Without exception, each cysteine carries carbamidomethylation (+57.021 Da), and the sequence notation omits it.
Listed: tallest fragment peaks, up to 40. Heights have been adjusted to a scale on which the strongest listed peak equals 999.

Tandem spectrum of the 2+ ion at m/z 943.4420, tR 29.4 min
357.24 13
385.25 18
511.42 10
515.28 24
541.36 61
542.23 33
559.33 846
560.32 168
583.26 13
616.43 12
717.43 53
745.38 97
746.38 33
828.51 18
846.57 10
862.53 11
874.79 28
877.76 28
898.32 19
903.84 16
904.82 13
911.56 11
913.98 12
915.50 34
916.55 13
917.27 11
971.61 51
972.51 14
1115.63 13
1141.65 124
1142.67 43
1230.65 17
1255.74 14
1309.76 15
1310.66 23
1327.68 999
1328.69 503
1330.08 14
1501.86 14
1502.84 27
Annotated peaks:
559.33: y5
915.50: y9
1141.65: y11 +PE
385.25: b3 +LRD
745.38: b6 +ACE
971.61: b8 +PE
1327.68: b12
541.36: y5-H2O
1310.66: b12-NH3
717.43: a6
560.32: y5 iso1
746.38: b6 iso1
916.55: y9 iso1
972.51: b8 iso1
1142.67: y11 iso1
1328.69: b12 iso1
Rank 1: LRDACEPESGPDPSTVR (confidence 0.90)
Precursor mass error: +3.1 ppm | Explained intensity: 89% | Bonds covered: 4 of 16 | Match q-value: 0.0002 | Residues whose order the peaks leave open: L1-D3, A4-E6, P7-E8, S9-D12, P13-R17

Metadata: The study's record names Mus musculus and Rattus norvegicus. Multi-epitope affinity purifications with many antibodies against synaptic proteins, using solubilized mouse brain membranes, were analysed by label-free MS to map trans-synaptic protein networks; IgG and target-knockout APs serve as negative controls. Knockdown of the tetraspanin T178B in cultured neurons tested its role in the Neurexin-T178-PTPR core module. Recorded for this sample: material: brain membrane fraction; treatment: affinity purification with anti-RTN4R; method: Orbitrap Elite, CID top10. The proteins were cleaved with trypsin. MS2 resolution: low (0.5 m/z tolerance).